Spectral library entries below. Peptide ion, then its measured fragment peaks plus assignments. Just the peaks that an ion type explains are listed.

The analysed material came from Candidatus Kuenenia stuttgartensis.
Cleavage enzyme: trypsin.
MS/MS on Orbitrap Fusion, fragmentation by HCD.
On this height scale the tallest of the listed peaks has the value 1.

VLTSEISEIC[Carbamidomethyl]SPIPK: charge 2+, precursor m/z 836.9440
(129.103,0.05) = y1-H2O
(147.114,0.04) = y1
(171.077,0.06) = internal TS-H2O
(185.166,0.32) = a2
(189.088,0.04) = internal TS
(213.161,0.32) = b2
(215.140,0.07) = internal LT
(217.083,0.05) = internal SE
(226.156,0.05) = y2-H2O
(244.167,0.45) = y2
(296.198,0.04) = b3-H2O
(300.121,0.14) = internal TSE-H2O
(312.157,0.04) = internal SEI-H2O
(314.209,0.12) = b3
(318.131,0.13) = internal TSE
(330.168,0.07) = internal SEI
(383.231,0.06) = b4-H2O
(417.200,0.06) = internal SEIS
(431.216,0.12) = internal LTSE
(454.305,0.17) = y4
(458.209,0.05) = internal IC[Carbamidomethyl]SP
(502.290,0.04) = a5
(512.274,0.15) = b5-H2O
(530.285,0.14) = b5
(541.337,0.15) = y5
(625.359,0.05) = b6-H2O
(643.370,0.04) = b6
(701.369,0.28) = y6
(814.453,0.27) = y7
(827.940,0.03) = p-H2O(2+)
(841.435,0.03) = b8-H2O
(859.445,0.03) = b8
(943.497,0.21) = y8
(972.533,0.03) = b9
(1012.518,0.04) = y9-H2O
(1030.529,1.00) = y9
(1125.604,0.03) = y10-H2O
(1143.613,0.48) = y10
(1272.656,0.16) = y11
(1359.689,0.26) = y12
(1460.737,0.29) = y13
Certainty: near certain

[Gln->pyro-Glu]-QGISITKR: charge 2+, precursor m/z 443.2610
(143.119,0.15) = internal GI-CO
(169.062,0.05) = b2
(171.114,0.03) = internal GI
(173.130,0.23) = internal IS-CO
(175.120,0.32) = y1
(183.114,0.03) = internal IS-H2O
(197.130,0.10) = internal IT-H2O
(201.125,0.08) = internal IS
(215.140,0.24) = internal IT
(230.151,0.05) = internal TK
(254.151,0.28) = a3
(258.146,0.28) = internal GIS
(259.178,0.05) = y4(2+)
(282.146,0.12) = b3
(286.189,0.03) = y2-NH3
(293.689,0.04) = y5-H2O(2+)
(302.694,0.27) = y5(2+)
(303.216,0.14) = y2
(341.184,0.09) = a4
(351.168,0.19) = b4-H2O
(359.237,0.03) = y6(2+)
(369.179,0.24) = b4
(387.237,0.07) = y3-NH3
(387.747,0.03) = y7(2+)
(404.264,1.00) = y3
(434.258,0.06) = p-H2O(2+)
(464.253,0.03) = b5-H2O
(517.349,0.38) = y4
(586.371,0.07) = y5-H2O
(587.353,0.05) = y5-NH3
(604.381,0.80) = y5
Certainty: near certain

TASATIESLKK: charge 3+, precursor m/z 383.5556
(129.103,1.00) = y1-H2O
(130.087,0.13) = y1-NH3
(145.098,0.96) = a2
(147.114,0.20) = y1
(173.093,0.31) = b2
(242.115,0.21) = b3-H2O
(257.199,0.07) = y2-H2O
(260.126,0.14) = b3
(275.209,0.23) = y2
(312.157,0.10) = internal IES-H2O
(313.152,0.09) = b4-H2O
(330.168,0.07) = internal IES
(388.294,0.07) = y3
(414.200,0.09) = b5-H2O
(431.215,0.05) = internal TIES
(475.326,0.25) = y4
(586.359,0.15) = y5-H2O
(604.370,0.49) = y5
(717.454,0.24) = y6
(818.503,0.24) = y7
Certainty: near certain

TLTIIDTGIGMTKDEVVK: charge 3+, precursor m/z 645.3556
(129.103,0.04) = y1-H2O
(130.087,0.04) = y1-NH3
(147.114,0.09) = y1
(187.145,1.00) = a2
(197.130,0.03) = b2-H2O
(215.140,0.37) = b2
(229.119,0.03) = internal ID
(246.183,0.07) = y2
(272.162,0.02) = internal TGI
(298.178,0.10) = b3-H2O
(316.188,0.08) = b3
(328.224,0.02) = y3-NH3
(330.168,0.02) = internal IDT
(345.251,0.02) = y3
(387.190,0.04) = internal IDTG
(411.262,0.05) = b4-H2O
(443.252,0.02) = internal TIID
(474.295,0.04) = y4
(503.769,0.03) = y9(2+)
(560.311,0.02) = y10(2+)
(588.821,0.04) = y11(2+)
(589.323,0.06) = y5
(639.346,0.15) = y12(2+)
(687.854,0.02) = y13-H2O(2+)
(696.859,0.13) = y13(2+)
(717.419,0.03) = y6
(744.397,0.03) = y14-H2O(2+)
(744.898,0.03) = y14-H2O(2+)+i
(753.402,0.27) = y14(2+)
(809.944,0.07) = y15(2+)
(818.466,0.08) = y7
(851.462,0.02) = y16-H2O(2+)
(860.467,0.16) = y16(2+)
(949.507,0.05) = y8
(1006.529,0.28) = y9
(1119.614,0.04) = y10
(1176.635,0.09) = y11
(1277.685,0.06) = y12
(1375.690,0.02) = y13-NH3
(1392.711,0.08) = y13
(1505.796,0.04) = y14
Certainty: near certain

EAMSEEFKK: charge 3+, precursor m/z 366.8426
(120.082,0.17) = Imm-F
(129.103,1.00) = y1-H2O
(130.087,0.17) = y1-NH3
(147.114,0.22) = y1
(173.093,0.13) = a2
(183.078,0.18) = b2-H2O
(257.199,0.07) = y2-H2O
(258.183,0.04) = y2-NH3
(267.159,0.04) = y4-H2O(2+)
(275.209,0.26) = y2
(314.119,0.05) = b3-H2O
(328.116,0.05) = internal SEE-H2O
(331.681,0.14) = y5-H2O(2+)
(346.126,0.24) = internal SEE
(375.197,0.05) = y6-H2O(2+)
(384.202,0.12) = y6(2+)
(405.215,0.06) = internal EFK
(422.278,0.24) = y3
(493.197,0.04) = internal SEEF
(533.311,0.15) = y4-H2O
(534.259,0.04) = internal EEFK
(551.322,0.31) = y4
(662.354,0.07) = y5-H2O
(680.365,0.16) = y5
(749.388,0.04) = y6-H2O
(767.398,0.38) = y6
Certainty: near certain